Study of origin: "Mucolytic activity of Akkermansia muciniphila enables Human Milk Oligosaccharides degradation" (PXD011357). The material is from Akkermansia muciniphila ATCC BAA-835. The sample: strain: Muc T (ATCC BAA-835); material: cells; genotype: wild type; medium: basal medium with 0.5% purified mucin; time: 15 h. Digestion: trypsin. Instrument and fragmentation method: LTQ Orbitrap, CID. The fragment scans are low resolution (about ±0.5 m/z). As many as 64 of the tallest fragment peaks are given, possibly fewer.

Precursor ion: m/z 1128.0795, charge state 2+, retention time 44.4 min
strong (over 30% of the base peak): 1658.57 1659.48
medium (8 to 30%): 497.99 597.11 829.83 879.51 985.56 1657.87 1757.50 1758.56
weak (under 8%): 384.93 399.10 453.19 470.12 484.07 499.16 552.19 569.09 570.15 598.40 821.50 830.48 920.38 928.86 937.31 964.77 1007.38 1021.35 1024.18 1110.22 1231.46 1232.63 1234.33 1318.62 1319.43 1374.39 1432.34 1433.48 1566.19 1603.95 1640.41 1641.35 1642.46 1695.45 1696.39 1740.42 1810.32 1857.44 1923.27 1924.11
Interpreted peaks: 1021.35 (y9), 1231.46 (y11 +PI), 1432.34 (y13 +NS), 1658.57 (y15 +PE), 829.83 (y15^2+), 1757.50 (y16 +V), 879.51 (y16^2+), 928.86 (y17^2+ +V), 985.56 (y18^2+ +L), 399.10 (b3 +WVL), 497.99 (b4 +V), 597.11 (b5 +V), 937.31 (b8 +PEN), 1024.18 (b9 +S), 1234.33 (b11 +PI), 1640.41 (y15-H2O), 1641.35 (y15-NH3), 470.12 (a4), 569.09 (a5), 499.16 (b4 isotope), 1232.63 (y11 isotope), 1433.48 (y13 isotope), 1642.46 (y15-NH3 isotope), 1659.48 (y15 isotope), 1758.56 (y16 isotope)
Leading candidate: WVLVVPENSPITC[Carbamidomethyl]AEDLQGK, confident, 99%
PTMs: carbamidomethylation on C13 | Chemical formula: C100H159N25O32S | Calculated mass: 2254.1304 Da | Error: +6.2 ppm | Intensity explained: 85% | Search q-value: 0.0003 | Protein match: ATP phosphoribosyltransferase (hisG, B2UR48) | Organism: Akkermansia muciniphila